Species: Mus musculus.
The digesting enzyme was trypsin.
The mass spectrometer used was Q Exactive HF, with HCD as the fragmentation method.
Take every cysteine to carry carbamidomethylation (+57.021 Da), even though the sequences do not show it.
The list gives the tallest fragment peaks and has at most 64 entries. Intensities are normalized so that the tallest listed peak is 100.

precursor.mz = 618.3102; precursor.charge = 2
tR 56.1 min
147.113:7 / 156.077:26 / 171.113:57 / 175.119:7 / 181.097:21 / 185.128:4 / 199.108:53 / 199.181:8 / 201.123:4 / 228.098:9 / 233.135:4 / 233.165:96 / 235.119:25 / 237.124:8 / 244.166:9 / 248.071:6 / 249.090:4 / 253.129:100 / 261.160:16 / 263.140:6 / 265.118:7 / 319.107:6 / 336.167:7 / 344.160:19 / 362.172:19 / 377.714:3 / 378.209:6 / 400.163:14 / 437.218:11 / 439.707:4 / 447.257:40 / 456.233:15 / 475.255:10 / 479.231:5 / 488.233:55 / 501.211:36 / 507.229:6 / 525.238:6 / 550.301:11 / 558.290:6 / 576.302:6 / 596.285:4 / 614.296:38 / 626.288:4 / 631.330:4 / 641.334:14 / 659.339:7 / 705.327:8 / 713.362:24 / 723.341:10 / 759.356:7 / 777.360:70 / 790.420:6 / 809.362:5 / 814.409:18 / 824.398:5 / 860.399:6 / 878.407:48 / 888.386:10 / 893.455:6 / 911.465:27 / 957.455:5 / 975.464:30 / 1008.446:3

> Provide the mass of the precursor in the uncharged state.
Result 1234.606 Da; calc: (m/z − 1.00728) × 2.

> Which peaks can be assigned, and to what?
253.13: y2 | 233.17: a2 | 777.36: y6 | 171.11: PT-CO internal | 488.23: y8 2+ | 199.11: PT internal | 878.41: y7 | 614.30: y5 | 501.21: y4 | 975.46: y8 | 911.47: y8-CH4SO | 156.08: y1 | 235.12: y2-H2O | 713.36: y6-CH4SO | 181.10: PT-H2O internal | 362.17: PTY internal | 344.16: PTY-H2O internal | 814.41: y7-CH4SO | 261.16: b2 | 456.23: y8-CH4SO 2+ | 400.16: y3 | 550.30: y5-CH4SO | 475.26: LPTY internal | 723.34: PTYLTM(+15.99) internal | 237.12: TY-CO internal | 759.36: y6-H2O | 265.12: TY internal | 336.17: y3-CH4SO | 576.30: PTYLT internal | 860.40: y7-H2O | 525.24: YLTM(+15.99) internal | 479.23: y8-H2O 2+ | 957.46: y8-H2O | 596.29: y5-H2O | 249.09: TM(+15.99) internal | 439.71: y7 2+

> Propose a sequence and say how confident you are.
FLPTYLTM(+15.99)PH
ID confidence: high, 99%
Also possible: none

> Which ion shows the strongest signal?
m/z 253.129 is assigned as y2, that is, the last 2 residues (PH), charge 1+.

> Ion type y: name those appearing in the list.
y1, y2, y3, y4, y5, y6, y7 and y8.